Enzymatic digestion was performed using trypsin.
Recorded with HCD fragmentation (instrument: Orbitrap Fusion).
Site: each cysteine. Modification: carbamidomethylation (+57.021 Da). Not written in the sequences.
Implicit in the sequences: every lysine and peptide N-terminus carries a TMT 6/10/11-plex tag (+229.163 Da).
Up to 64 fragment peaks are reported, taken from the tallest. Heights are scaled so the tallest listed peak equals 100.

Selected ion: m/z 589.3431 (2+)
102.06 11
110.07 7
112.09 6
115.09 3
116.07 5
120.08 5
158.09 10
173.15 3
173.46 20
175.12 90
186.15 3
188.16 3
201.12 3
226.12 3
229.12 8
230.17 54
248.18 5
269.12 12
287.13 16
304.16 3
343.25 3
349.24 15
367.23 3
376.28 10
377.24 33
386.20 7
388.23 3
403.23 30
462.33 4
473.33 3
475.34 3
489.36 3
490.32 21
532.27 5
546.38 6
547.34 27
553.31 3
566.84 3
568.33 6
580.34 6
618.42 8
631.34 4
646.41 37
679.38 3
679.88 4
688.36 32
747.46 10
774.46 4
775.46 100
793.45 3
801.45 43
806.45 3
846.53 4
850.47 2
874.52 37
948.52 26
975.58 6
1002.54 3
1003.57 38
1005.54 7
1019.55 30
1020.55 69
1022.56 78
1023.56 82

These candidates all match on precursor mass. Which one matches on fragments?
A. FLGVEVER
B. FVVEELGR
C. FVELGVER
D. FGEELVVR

The answer is A.

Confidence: firm, 99%
Peak annotations: 175.12 y1, 304.16 y2, 403.23 y3, 532.27 y4, 631.34 y5, 688.36 y6, 801.45 y7, 377.24 b1, 490.32 b2, 547.34 b3, 646.41 b4, 775.46 b5, 874.52 b6, 1003.57 b7, 158.09 y1-NH3, 287.13 y2-NH3, 386.20 y3-NH3, 349.24 a1, 462.33 a2, 618.42 a4, 747.46 a5, 846.53 a6, 975.58 a7, 580.34 prec-H2O²⁺, 201.12 internal-VE-CO, 229.12 internal-VE, 102.06 Imm-E, 112.09 Imm-R-NH3, 120.08 Imm-F, 230.17 whole tag